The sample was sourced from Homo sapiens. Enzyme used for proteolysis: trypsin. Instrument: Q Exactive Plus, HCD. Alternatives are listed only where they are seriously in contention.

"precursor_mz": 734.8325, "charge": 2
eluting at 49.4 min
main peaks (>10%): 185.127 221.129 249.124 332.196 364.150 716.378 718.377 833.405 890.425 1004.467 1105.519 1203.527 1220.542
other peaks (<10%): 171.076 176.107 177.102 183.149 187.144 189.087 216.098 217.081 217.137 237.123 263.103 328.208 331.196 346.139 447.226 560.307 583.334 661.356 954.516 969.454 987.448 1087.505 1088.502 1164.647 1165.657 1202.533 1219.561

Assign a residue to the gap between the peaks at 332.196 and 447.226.
The two peaks differ by 115.030; this matches aspartate (D), residue mass 115.027.

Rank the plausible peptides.
  TFDTNGDGTIDFR(+10), probability 0.99

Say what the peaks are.
a2 at 221.129, y2 at 332.196, y11 at 1220.542, y6 at 718.377, y8 at 890.425, y9 at 1004.467, y10 at 1105.519, b2 at 249.124, b3 at 364.150, y11-NH3 at 1203.527, y7 at 833.405, y1 at 185.127, y3 at 447.226, internal DT at 217.081, internal FD at 263.103, y11-H2O at 1202.533, y4 at 560.307, internal DT-CO at 189.087, internal TN at 216.098, y9-NH3 at 987.448, y10-H2O at 1087.505, y5 at 661.356, b3-H2O at 346.139

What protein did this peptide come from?
Hippocalcin-like protein 1 (HPCAL1, P37235), residues 71 to 83.

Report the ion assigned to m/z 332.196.
m/z 332.196 is due to y2, that is, the last 2 residues (FR), charge 1+.

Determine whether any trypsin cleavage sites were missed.
The peptide contains none.

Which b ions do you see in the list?
b2 and b3.